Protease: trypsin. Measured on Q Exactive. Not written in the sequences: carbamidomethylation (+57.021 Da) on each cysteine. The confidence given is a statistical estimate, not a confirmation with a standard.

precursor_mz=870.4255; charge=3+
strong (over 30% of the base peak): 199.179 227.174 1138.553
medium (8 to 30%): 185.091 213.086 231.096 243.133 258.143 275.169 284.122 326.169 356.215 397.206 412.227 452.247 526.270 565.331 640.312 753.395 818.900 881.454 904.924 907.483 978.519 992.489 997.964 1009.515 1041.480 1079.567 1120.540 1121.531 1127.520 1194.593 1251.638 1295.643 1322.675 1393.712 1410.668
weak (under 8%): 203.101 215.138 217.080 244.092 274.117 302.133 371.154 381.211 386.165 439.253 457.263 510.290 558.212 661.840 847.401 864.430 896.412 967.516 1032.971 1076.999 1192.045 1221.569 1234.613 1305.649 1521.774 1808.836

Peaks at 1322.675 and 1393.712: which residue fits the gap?
Peak-to-peak difference 71.037; matches alanine (A), residue mass 71.037.

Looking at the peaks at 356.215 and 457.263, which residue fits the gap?
It works out to 101.048, which fits threonine (T) (residue mass 101.048).

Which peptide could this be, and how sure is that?
1. LIETASWGDDQAAIEQQLNNHQK: 0.99

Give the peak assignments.
y(2)	275.169
y(3)	412.227
y(4)	526.270
y(5)	640.312
y(6)	753.395
y(7)	881.454
y(8)	1009.515
y(9)	1138.553
y(10)	1251.638
y(11)	1322.675
y(11) 2+	661.840
y(12)	1393.712
y(13)	1521.774
y(14) 2+	818.900
y(16)	1808.836
y(16) 2+	904.924
y(17) 2+	997.964
y(18) 2+	1041.480
y(19) 2+	1076.999
y(20) 2+	1127.520
y(21) 2+	1192.045
b(2)	227.174
b(3)	356.215
b(4)	457.263
y(2)-NH3	258.143
y(8)-NH3	992.489
y(9)-H2O	1120.540
y(9)-NH3	1121.531
y(10)-NH3	1234.613
y(11)-NH3	1305.649
y(16)-NH3 2+	896.412
y(18)-NH3 2+	1032.971
b(4)-H2O	439.253
b(5)-H2O	510.290
a(2)	199.179
internal-ET-CO	203.101
internal-ET-H2O	213.086
internal-IE-CO	215.138
internal-ET	231.096
internal-IE	243.133
internal-DQ	244.092
internal-SW	274.117
internal-ETA-H2O	284.122
internal-ETA	302.133
internal-EQQ	386.165

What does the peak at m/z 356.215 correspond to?
Ion b(3) is the peak at m/z 356.215: the first 3 residues (LIE), charge 1+.

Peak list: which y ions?
y2, y3, y4, y5, y6, y7, y8, y9, y10, y11, y12, y13, y14, y16, y17, y18, y19, y20 and y21.